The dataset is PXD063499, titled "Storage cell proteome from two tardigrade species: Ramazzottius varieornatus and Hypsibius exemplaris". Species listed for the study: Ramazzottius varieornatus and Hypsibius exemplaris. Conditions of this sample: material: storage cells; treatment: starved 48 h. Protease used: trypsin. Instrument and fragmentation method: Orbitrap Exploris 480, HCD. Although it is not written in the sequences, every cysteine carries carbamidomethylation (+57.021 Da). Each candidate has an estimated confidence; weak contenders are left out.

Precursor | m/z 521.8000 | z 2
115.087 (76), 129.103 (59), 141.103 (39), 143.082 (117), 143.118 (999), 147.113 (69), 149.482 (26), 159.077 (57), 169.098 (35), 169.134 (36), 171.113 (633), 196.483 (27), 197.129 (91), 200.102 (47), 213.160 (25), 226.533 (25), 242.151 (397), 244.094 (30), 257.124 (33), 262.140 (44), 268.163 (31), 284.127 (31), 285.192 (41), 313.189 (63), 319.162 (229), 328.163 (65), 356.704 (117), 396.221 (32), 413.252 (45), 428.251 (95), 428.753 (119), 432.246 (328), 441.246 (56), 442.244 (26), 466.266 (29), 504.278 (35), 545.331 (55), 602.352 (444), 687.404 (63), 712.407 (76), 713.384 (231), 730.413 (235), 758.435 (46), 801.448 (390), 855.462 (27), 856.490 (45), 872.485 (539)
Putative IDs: {"GLAAQGILGDK": 0.99}
Calculated monoisotopic mass: 1041.5819 Da
Precursor error: +3.4 ppm
Matched intensity: 85%
Backbone bonds with an ion: 9 of 10
Protein's organism: Hypsibius exemplaris
Residues the ladder does not order: G1-L2
Fragment assignments: internal AA-CO (115.09); y1-H2O (129.10); internal AA (143.08); a2 (143.12); y1 (147.11); b2 (171.11); internal AQ (200.10); b3 (242.15); internal AQG (257.12); y2 (262.14); a4 (285.19); b4 (313.19); y3 (319.16); internal AAQG (328.16); y7-H2O²⁺ (356.70); a5 (413.25); y4 (432.25); b5 (441.25); y5 (545.33); y6 (602.35); y7-H2O (712.41); y7-NH3 (713.38); y7 (730.41); y8 (801.45); y9-NH3 (855.46); y9 (872.49)